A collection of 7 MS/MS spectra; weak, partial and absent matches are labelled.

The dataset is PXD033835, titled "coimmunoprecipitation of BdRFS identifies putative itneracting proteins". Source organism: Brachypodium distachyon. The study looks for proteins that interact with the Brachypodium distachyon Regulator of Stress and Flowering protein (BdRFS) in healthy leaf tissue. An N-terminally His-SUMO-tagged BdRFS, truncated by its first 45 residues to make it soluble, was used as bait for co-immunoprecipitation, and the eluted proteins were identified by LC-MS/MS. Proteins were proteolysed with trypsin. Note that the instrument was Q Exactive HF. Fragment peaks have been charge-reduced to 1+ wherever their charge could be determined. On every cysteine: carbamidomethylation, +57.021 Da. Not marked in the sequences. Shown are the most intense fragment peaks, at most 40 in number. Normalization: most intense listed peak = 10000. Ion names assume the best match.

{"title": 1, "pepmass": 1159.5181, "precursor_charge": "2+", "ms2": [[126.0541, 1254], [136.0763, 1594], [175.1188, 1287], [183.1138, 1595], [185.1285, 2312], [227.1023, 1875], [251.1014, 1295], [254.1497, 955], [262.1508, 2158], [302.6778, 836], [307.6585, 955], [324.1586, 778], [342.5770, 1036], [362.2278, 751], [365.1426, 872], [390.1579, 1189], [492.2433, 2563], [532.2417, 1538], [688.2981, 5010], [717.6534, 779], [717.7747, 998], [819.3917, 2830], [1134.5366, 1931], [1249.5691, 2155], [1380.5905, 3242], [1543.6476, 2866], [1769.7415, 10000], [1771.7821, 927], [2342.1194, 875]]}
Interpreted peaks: 175.1188 is y1; 262.1508 is y2; 819.3917 is y6; 1134.5366 is y9; 1249.5691 is y10; 1380.5905 is y11; 1543.6476 is y12; 1769.7415 is y14; 185.1285 is b2; 688.2981 is y5-H2O; 254.1497 is b3-H2O; 532.2417 is b5-NH3; 227.1023 is internal-PE; 251.1014 is internal-SY; 365.1426 is internal-SYN; 136.0763 is imm(Y)
Suggested sequence: LASYNPEYMDESVLWT[Formyl]ESR - very low, 35%; LASYNPEYMDES[Formyl]VLWTESR - very low, 25%; LASYNPEYMDESVLWTES[Formyl]R - very low, 5%

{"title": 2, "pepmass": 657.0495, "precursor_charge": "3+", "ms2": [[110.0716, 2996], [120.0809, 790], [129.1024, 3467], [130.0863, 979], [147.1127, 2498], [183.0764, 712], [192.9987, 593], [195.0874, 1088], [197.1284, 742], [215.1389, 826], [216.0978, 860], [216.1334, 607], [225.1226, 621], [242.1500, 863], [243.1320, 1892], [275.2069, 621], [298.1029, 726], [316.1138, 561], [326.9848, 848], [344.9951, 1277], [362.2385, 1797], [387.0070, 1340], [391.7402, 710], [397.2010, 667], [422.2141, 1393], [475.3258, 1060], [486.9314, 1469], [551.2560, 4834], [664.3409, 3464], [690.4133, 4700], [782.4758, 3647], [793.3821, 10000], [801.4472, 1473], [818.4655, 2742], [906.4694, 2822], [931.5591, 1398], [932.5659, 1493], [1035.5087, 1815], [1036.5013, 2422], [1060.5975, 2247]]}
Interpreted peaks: 147.1127 is y1; 782.4758 is y7; 391.7402 is y7^2; 316.1138 is b3; 129.1024 is y1-H2O; 130.0863 is y1-NH3; 183.0764 is b2-H2O; 298.1029 is b3-H2O; 120.0809 is imm(F)
Suggested sequence: EADIKNRFVLPPNLTLK selected as M+1 - low, 60%

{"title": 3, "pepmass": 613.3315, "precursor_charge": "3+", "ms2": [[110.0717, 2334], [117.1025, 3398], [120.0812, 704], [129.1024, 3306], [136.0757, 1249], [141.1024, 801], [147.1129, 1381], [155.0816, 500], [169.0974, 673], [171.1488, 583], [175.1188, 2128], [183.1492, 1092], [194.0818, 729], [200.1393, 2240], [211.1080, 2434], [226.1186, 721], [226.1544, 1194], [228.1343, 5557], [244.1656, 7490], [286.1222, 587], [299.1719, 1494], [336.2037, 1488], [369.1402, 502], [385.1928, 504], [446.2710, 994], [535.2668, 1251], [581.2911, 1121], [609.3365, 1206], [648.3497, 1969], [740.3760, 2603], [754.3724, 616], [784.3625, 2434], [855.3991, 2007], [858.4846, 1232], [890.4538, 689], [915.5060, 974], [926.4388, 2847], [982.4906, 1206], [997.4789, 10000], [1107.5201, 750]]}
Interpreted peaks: 175.1188 is y1; 535.2668 is y4; 648.3497 is y5; 858.4846 is y7; 915.5060 is y8; 754.3724 is b8
Suggested sequence: GEKVPDGAPAGPILVCTR selected as M+1 - fairly high, 85%
Mods: only the fixed ones; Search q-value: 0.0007; Order taken from the database: G1-A8, P9-A10, P12-I13, V15-T17

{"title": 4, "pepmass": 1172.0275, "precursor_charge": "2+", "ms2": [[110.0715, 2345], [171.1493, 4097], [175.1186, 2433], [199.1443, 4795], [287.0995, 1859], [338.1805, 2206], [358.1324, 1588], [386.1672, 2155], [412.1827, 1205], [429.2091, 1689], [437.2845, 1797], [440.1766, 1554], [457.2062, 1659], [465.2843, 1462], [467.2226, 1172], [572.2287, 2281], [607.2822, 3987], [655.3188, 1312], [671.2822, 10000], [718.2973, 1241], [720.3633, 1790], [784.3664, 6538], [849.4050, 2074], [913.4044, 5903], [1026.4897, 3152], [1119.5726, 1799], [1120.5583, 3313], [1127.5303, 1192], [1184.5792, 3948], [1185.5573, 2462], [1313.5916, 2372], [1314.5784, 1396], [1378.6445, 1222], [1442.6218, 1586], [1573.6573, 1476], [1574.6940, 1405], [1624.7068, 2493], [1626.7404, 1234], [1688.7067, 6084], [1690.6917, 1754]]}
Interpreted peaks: 175.1186 is y1; 338.1805 is y2; 467.2226 is y3; 671.2822 is y5; 784.3664 is y6; 913.4044 is y7; 1026.4897 is y8; 1127.5303 is y9; 1184.5792 is y10; 1313.5916 is y11; 1442.6218 is y12; 1573.6573 is y13; 1688.7067 is y14; 199.1443 is b2; 607.2822 is y5-CH4SO; 720.3633 is y6-CH4SO; 849.4050 is y7-CH4SO; 1120.5583 is y10-CH4SO; 1378.6445 is y12-CH4SO; 1624.7068 is y14-CH4SO; 171.1493 is a2; 287.0995 is internal-N[Deamidated]GN; 358.1324 is internal-AN[Deamidated]GN; 386.1672 is internal-N[Deamidated]GNV
Suggested sequence: VVAN[Deamidated]GNVDMEEGTLEIGM[Oxidation]EYR - medium, 75%; VVANGN[Deamidated]VDMEEGTLEIGM[Oxidation]EYR - very low, 10%

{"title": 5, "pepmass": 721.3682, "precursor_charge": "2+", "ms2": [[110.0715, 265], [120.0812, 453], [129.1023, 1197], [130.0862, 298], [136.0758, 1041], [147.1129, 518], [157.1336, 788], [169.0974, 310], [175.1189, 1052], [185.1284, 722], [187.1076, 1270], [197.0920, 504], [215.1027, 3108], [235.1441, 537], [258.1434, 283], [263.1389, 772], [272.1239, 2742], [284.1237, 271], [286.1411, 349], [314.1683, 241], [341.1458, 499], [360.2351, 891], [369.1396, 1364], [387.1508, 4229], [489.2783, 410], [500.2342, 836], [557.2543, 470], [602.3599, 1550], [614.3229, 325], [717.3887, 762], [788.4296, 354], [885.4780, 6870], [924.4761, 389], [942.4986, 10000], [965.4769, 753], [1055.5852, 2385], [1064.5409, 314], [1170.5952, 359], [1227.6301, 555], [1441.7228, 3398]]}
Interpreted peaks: 175.1189 is y1; 360.2351 is y3; 489.2783 is y4; 602.3599 is y5; 717.3887 is y6; 788.4296 is y7; 885.4780 is y8; 942.4986 is y9; 1055.5852 is y10; 1227.6301 is y12; 614.3229 is y12^2; 215.1027 is b2; 272.1239 is b3; 387.1508 is b4; 500.2342 is b5; 557.2543 is b6; 197.0920 is b2-H2O; 369.1396 is b4-H2O; 187.1076 is a2; 1441.7228 is p; 169.0974 is internal-PA; 284.1237 is internal-PAD; 286.1411 is internal-GDL; 341.1458 is internal-GPAD
Suggested sequence: S[Formyl]VGDLGPADLEGKR - medium, 70%; [Formyl]-SVGDLGPADLEGKR - very low, 20%

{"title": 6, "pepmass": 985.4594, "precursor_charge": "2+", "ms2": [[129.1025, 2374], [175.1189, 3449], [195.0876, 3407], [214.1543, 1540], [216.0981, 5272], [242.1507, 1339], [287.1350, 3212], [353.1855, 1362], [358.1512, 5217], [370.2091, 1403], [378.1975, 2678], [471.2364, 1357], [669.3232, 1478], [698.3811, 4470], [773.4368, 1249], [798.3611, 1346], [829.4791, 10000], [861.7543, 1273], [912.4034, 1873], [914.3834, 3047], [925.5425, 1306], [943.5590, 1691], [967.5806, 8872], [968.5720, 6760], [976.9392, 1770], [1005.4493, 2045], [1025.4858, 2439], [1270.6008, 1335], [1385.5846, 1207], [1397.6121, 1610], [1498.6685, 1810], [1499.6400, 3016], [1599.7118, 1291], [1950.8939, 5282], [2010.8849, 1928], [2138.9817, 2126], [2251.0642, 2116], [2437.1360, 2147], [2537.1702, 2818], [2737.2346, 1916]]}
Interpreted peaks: 378.1975 is y4; 669.3232 is y6; 798.3611 is y7; 912.4034 is y8; 1025.4858 is y9; 1397.6121 is y12; 1498.6685 is y13; 1599.7118 is y14; 242.1507 is b2; 370.2091 is b3; 129.1025 is y1-H2O; 353.1855 is b3-NH3; 214.1543 is a2
Suggested sequence: QLQTTENELNEYQSSGK selected as M+1 - high, 99%
Mods: none; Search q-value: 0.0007; Order taken from the database: Q1-L2, E6-E8, Y12-Q13, S14-K17

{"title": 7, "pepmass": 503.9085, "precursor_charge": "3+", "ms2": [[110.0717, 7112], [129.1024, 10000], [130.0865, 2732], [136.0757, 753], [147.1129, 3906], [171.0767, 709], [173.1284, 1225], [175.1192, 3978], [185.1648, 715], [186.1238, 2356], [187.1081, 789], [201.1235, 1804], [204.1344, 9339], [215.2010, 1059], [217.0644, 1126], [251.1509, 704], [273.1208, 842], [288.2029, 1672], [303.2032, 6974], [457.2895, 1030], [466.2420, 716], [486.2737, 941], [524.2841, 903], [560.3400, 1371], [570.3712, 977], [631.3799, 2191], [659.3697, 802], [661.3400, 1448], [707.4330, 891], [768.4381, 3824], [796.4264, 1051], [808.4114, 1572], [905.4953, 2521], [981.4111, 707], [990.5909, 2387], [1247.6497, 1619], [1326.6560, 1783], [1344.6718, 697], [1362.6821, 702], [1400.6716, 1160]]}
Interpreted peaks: -
Suggested sequence: not identified